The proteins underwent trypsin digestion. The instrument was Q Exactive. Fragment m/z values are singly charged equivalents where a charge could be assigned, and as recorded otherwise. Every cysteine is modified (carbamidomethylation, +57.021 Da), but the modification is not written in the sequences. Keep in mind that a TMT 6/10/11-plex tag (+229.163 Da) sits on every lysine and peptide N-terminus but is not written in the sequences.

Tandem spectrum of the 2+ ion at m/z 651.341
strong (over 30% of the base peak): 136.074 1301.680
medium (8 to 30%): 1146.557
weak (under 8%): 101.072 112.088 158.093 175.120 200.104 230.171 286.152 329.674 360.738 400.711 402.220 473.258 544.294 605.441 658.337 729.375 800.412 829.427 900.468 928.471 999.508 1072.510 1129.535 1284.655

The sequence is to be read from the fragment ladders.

At charge 2+, a precursor m/z of 651.341 gives a neutral mass of 1300.667 Da.

y series from the C-terminal end, starting value H2O + H+ (19.018):
y1 175.120: +156.102 = R
y? 829.427: +654.307 = an unread stretch
y? 900.468: +71.041 = A
Subtracting the last y ion from MH+: 401.21 = a gap consistent with D + G, after taking off the terminal +229.16

From a start of one proton (1.007), the b ions read from the N-terminal end:
b2 402.220: +401.213 = a gap consistent with D + G, after taking off the terminal +229.16
b3 473.258: +71.038 = A
b4 544.294: +71.036 = A
b5 658.337: +114.043 = N
b6 729.375: +71.038 = A
b7 800.412: +71.037 = A
b8 928.471: +128.059 = Q
b9 999.508: +71.037 = A
Remaining mass between the last b ion and MH+ - H2O: 284.16 = a gap consistent with Q + R

Between the cleavages of b 999.508 and y 175.120, by the precursor mass: 128.05 = Q

Putting the steps together: {401.213}AANAAQAQR. This is not a full sequence.

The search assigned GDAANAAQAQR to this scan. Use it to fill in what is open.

401.213 Da is [TMT6plex]-GD, whose residues add up to 401.211.
Peptide mass: 1300.669 Da (calculated).

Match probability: 99%
Labelled peaks: 1301.680 p; 729.375 b6; 900.468 y9; 175.120 y1; 230.171 cleaved tag; 402.220 b2; 658.337 b5; 800.412 b7; 101.072 imm Q; 928.471 b8; 544.294 b4; 829.427 y8; 158.093 y1-NH3; 473.258 b3; 112.088 imm R-NH3; 286.152 y2-NH3; 999.508 b9